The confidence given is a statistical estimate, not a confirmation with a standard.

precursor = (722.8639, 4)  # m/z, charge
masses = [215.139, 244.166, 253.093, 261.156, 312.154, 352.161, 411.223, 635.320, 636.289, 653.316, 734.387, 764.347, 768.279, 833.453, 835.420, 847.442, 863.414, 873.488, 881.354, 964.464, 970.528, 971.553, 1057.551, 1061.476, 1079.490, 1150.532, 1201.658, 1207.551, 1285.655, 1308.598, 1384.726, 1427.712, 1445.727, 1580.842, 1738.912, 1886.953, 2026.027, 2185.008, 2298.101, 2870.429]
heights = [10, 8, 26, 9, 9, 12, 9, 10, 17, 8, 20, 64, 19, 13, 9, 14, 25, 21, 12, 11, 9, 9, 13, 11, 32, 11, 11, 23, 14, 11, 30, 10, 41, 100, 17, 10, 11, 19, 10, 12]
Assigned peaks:
mz,ion
253.09,b2
261.16,y2
352.16,b3
411.22,internal PVVD
635.32,y5
636.29,b5
734.39,y6
764.35,b6
833.45,y7
835.42,a7
863.41,b7
964.46,b8
1057.55,y9
1061.48,b9-H2O
1079.49,b9
1150.53,b10
1207.55,b11
1285.66,y11
1308.60,b12
1384.73,y12
1580.84,y14
1738.91,y16
2026.03,y19
Match: DHVFHQVTDAGTPVVDLSHVVTC[Carbamidomethyl]LNK
Match confidence: 98%
Mods: carbamidomethylation on C23
Elemental formula: C126H198N36O40S
Theoretical neutral mass: 2887.4287 Da
Precursor mass error: -0.8 ppm
Explained intensity: 68%
Bond coverage: 17 of 25
Protein match: PAN2-PAN3 deadenylation complex subunit PAN3 (PAN3, A7SCD7)
Protein positions: 413-438

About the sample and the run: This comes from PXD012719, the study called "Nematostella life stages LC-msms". Species of origin: Nematostella vectensis. Digestion of the proteins employed trypsin. The spectra were recorded on Q Exactive. Fragment m/z values are singly charged equivalents where a charge could be assigned, and as recorded otherwise.